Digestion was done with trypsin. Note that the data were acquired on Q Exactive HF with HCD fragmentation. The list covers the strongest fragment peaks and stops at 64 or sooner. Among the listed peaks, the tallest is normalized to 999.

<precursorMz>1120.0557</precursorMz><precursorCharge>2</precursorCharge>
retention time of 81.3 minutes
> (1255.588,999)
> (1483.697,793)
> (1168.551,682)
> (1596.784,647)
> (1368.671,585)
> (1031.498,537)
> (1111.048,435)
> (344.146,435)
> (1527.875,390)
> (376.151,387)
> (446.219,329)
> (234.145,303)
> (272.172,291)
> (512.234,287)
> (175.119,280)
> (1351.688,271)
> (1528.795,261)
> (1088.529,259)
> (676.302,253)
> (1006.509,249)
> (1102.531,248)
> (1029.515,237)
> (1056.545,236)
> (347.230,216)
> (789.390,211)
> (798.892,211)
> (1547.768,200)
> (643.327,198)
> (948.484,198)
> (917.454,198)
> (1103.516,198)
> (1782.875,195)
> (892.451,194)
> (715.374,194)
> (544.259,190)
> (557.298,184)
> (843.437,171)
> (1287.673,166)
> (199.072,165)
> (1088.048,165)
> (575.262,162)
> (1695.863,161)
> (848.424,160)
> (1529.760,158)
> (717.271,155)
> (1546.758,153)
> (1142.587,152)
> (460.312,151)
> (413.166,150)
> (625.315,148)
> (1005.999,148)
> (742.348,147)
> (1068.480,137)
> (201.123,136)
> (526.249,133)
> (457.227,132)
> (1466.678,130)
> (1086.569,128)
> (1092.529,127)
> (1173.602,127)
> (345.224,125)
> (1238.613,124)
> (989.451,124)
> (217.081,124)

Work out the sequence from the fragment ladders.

Precursor neutral mass is 2238.097 Da (m/z 1120.0557, charge state 2+).

y series | from C-terminus | start H2O + H+ (19.018):
y1 175.119: +156.101 = R
y2 272.172: +97.053 = P
y3 446.219: +174.047 = C(+71.04)
y4 575.262: +129.043 = E
y5 676.302: +101.040 = T
y6 789.390: +113.088 = L/I
y7 917.454: +128.064 = Q
y8 1031.498: +114.044 = N
y9 1168.551: +137.053 = H
y10 1255.588: +87.037 = S
y11 1368.671: +113.083 = L/I
y12 1483.697: +115.026 = D
y13 1596.784: +113.087 = L/I
y14 1695.863: +99.079 = V
y15 1782.875: +87.012 = S
Interval from the last y ion to the full peptide (MH+): 456.23 = a gap, left open

b ions: N-terminus first, starting mass one proton (1.007):
b 344.146: +343.139 = a gap, left open
b 457.227: +113.081 = L/I
b 544.259: +87.032 = S
b 643.327: +99.068 = V

These singly charged ions give only part of the sequence: <343.139>LSVLDLSHNQLTEC(pam)PR. L is written for L/I.

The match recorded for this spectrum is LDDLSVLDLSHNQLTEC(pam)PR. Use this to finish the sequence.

343.139 Da is LDD, whose residues add up to 343.138.
Peptide mass: 2238.095 Da (calculated).

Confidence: 99%
Annotation:
y1: 175.119
a2: 201.123
y2: 272.172
b3: 344.146
y3: 446.219
b4: 457.227
b5-H2O: 526.249
b5: 544.259
y4: 575.262
b6-H2O: 625.315
b6: 643.327
y5: 676.302
y12++: 742.348
y6: 789.390
y13++: 798.892
y14++: 848.424
y7: 917.454
y16++: 948.484
y17++: 1005.999
y17++ M+1: 1006.509
y8: 1031.498
parent-H2O++: 1111.048
y9: 1168.551
y10: 1255.588
y11: 1368.671
y12-NH3: 1466.678
y12: 1483.697
b14-NH3: 1546.758
b14-NH3 M+1: 1547.768
y13: 1596.784
y14: 1695.863
y15: 1782.875